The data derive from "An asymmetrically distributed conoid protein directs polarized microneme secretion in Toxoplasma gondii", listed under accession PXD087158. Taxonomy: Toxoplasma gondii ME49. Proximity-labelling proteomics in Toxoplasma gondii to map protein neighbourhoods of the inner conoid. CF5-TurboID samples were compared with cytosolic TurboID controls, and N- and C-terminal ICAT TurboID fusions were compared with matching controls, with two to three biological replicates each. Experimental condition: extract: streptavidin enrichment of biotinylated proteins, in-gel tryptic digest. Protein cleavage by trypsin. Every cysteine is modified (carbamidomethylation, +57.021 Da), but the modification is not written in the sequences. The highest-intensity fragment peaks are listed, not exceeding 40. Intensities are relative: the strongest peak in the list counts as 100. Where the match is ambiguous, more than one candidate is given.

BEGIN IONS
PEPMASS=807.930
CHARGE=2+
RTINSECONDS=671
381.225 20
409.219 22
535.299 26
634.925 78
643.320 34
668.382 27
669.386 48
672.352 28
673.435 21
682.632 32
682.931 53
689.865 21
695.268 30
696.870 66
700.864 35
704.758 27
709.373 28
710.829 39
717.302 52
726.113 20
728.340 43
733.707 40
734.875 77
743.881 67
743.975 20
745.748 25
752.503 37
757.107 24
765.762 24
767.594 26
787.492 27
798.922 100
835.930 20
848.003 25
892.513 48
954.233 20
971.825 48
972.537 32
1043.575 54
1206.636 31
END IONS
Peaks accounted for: 381.23 = y(3) | 409.22 = b(4) | 535.30 = y(5) | 643.32 = b(6) | 672.35 = y(12)++ | 700.86 = y(13)++ | 734.88 = b(14)++ | 798.92 = precursor-H2O++ | 972.54 = y(9) | 1043.58 = y(10) | 1206.64 = y(11)
Peptide matches:
#1 LTGHYAPRPSPGPHK [confident, 99%]
Chemical formula: C73H111N23O19
Monoisotopic mass: 1613.8427 Da
Matched intensity: 31%
Backbone bonds with an ion: 8 of 14
Organism: Toxoplasma gondii
Order not shown by the fragments: L1-T2, P7-S10, P11-G12, P13-H14